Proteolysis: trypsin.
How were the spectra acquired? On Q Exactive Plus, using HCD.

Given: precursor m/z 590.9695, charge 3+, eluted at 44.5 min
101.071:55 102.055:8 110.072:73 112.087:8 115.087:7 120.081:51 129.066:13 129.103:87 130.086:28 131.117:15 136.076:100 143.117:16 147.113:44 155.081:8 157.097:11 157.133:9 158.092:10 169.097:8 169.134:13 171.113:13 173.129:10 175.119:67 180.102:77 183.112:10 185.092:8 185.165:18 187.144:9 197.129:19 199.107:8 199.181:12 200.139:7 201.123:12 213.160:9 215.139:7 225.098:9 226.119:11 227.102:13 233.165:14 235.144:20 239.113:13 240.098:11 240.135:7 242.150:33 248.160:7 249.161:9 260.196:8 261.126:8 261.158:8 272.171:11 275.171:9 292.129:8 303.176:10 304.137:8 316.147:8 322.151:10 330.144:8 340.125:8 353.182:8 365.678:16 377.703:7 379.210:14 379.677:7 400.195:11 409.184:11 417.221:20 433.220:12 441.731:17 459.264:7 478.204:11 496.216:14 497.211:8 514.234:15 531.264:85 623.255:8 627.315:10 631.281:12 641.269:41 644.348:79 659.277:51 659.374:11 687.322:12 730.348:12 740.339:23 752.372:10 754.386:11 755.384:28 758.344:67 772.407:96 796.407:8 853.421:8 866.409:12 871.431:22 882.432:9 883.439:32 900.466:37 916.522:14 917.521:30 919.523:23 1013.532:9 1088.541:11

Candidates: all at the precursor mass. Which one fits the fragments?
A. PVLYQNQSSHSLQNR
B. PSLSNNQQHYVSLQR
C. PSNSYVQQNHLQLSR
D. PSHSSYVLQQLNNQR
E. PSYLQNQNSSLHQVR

PSHSSYVLQQLNNQR (D). Compare the matched b and y ions: 5 for A, 3 for B, 3 for C, 16 for D and 2 for E.

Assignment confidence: very high
Interpreted peaks: 101.071 imm. Q; 110.072 imm. H; 112.087 imm. R-17; 136.076 imm. Y; 157.097 a2; 158.092 y1-17; 175.119 y1; 185.092 b2; 185.165 int(VL-28); 213.160 int(VL); 225.098 int(SH); 242.150 int(LQ); 303.176 y2; 322.151 b3; 330.144 b6^2; 379.677 b7^2; 400.195 y3-17; 409.184 b4; 417.221 y3; 478.204 b5-18; 496.216 b5; 514.234 y4-17; 531.264 y4; 631.281 a6; 641.269 b6-18; 644.348 y5; 659.277 b6; 730.348 a7; 740.339 b7-18; 755.384 y6-17; 758.344 b7; 772.407 y6; 853.421 b8-18; 871.431 b8; 883.439 y7-17; 900.466 y7